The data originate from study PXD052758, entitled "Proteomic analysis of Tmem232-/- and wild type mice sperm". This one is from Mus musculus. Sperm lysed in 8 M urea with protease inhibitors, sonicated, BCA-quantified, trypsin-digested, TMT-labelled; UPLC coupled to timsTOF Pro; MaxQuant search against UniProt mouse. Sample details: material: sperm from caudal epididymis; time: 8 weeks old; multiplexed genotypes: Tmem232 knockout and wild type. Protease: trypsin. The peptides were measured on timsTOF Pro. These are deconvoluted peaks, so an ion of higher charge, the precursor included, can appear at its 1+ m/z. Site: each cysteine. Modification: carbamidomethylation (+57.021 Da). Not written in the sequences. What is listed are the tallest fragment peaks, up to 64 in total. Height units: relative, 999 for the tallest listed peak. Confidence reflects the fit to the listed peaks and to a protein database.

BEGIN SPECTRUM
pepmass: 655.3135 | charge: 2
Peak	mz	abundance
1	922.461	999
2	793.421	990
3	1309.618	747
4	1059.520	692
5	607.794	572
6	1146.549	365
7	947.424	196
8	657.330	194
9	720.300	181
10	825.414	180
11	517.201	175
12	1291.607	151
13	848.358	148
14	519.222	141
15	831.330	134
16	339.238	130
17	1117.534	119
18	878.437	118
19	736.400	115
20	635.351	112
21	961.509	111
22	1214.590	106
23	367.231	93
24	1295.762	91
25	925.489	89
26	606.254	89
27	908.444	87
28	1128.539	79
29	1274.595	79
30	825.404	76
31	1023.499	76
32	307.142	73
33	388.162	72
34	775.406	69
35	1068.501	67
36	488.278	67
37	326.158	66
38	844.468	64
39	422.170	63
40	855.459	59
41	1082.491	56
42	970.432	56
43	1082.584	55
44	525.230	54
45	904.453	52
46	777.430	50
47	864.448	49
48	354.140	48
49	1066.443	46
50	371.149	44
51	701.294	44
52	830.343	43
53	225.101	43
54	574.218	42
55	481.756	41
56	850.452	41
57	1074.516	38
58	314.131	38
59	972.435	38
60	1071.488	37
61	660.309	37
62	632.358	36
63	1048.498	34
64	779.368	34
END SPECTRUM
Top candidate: YSHEGTFEAIR
ID confidence: 0.99
Close rivals: nothing close
Calculated monoisotopic mass: 1308.6099 Da
Precursor error: +2.0 ppm
Intensity explained: 51%
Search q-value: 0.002
Protein match: Collagen alpha-2(VI) chain (Col6a2, Q02788)
Protein positions: 680-690
Organism: Mus musculus
Cleavage: one end was not made by the enzyme
Assignments:
922.461,y8+
793.421,y7+
1309.618,prec+
1059.520,y9+
1146.549,y10+
517.201,b4+
736.400,y6+
635.351,y5+
1128.539,y10-H2O+
388.162,b3+
775.406,y7-H2O+
488.278,y4+
904.453,y8-H2O+
354.140,internal SHE
574.218,b5+